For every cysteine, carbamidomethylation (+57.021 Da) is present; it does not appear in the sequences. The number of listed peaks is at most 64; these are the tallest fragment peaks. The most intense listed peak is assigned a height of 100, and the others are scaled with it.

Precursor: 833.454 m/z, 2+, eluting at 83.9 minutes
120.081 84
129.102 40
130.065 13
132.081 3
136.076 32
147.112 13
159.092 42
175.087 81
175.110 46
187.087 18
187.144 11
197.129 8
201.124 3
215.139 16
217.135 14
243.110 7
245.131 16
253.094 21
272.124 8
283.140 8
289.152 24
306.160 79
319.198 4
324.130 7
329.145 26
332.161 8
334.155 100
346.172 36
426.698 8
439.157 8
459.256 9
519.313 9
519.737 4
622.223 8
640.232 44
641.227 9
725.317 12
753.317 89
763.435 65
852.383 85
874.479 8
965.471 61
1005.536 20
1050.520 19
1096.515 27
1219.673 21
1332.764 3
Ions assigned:
m/z 147.11: y1 +K
m/z 319.20: y3 +AT
m/z 519.31: y5 +SL
m/z 763.44: y7 +PF
m/z 1005.54: y9 +NQ
m/z 1219.67: y11 +TL
m/z 1332.76: y12 +I
m/z 334.16: b2 +FW
m/z 129.10: y1-H2O
m/z 306.16: a2
m/z 332.16: int. PFS
m/z 120.08: Imm-F
m/z 159.09: Imm-W
Peptide: FWITLNQPFSLATK (confidence 0.99)
Modifications: none
Formula: C81H120N18O20
Theoretical neutral mass: 1664.8926 Da
Backbone bonds with an ion: 7 of 13
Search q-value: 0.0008

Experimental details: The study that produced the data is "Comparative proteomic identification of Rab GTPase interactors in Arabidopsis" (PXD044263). The sample under study is from Arabidopsis thaliana. Sample conditions: strain: Col-0; material: roots; treatment: naphthyl acetic acid; dose: 5 µM; time: 3 days after treatment (17 days growth); medium: 0.3x Murashige and Skoog, 1% sucrose, liquid; extract: anti-GFP co-immunoprecipitation of crosslinked microsomes. Enzyme: trypsin. Instrument for these spectra: Q Exactive.